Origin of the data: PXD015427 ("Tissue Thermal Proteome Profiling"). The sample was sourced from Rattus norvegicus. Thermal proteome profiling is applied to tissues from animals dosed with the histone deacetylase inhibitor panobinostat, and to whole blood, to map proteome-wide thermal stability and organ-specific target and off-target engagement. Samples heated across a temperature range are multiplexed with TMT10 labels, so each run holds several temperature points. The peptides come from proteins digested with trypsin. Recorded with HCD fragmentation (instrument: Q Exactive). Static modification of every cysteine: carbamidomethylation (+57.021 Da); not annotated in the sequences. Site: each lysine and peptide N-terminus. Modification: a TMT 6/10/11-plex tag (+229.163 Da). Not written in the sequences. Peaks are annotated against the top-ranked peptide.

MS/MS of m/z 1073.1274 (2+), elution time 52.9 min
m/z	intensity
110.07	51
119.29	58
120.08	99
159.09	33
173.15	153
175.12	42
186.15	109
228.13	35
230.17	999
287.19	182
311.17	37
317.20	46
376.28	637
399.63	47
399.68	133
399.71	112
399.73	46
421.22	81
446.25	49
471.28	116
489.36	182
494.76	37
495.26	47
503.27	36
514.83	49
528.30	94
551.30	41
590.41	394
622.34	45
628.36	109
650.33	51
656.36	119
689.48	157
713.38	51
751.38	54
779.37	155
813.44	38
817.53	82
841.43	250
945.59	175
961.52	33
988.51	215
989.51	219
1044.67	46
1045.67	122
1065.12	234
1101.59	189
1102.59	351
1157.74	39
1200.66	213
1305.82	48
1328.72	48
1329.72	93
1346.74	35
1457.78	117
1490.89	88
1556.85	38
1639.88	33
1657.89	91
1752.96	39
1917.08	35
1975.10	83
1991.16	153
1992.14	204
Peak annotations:
m/z 120.08: imm. F
m/z 228.13: int. VQ
m/z 230.17: whole tag
m/z 287.19: b1
m/z 376.28: y1
m/z 471.28: b3
m/z 489.36: y2
m/z 528.30: b4
m/z 590.41: y3
m/z 628.36: a5
m/z 656.36: b5
m/z 689.48: y4
m/z 713.38: b6
m/z 813.44: a7
m/z 817.53: y5
m/z 841.43: b7
m/z 945.59: y6
m/z 988.51: b8
m/z 989.51: b8 13C
m/z 1044.67: y7
m/z 1101.59: b9
m/z 1157.74: y8
m/z 1200.66: b10
m/z 1328.72: b11
m/z 1752.96: b15-NH3
Best hit: GPSGQGQFLVQQVTLK (confidence 0.99)
Formula: C91[13C]8H163N23[15N]2O27 | Precursor error: +2.0 ppm | Share of listed intensity explained: 59% | From protein: Mannosyl-oligosaccharide glucosidase (Mogs, O88941) | Protein positions: 309-324 | Organism: Rattus norvegicus | Measured neutral mass: 2144.240 Da | Order taken from the database: P2-S3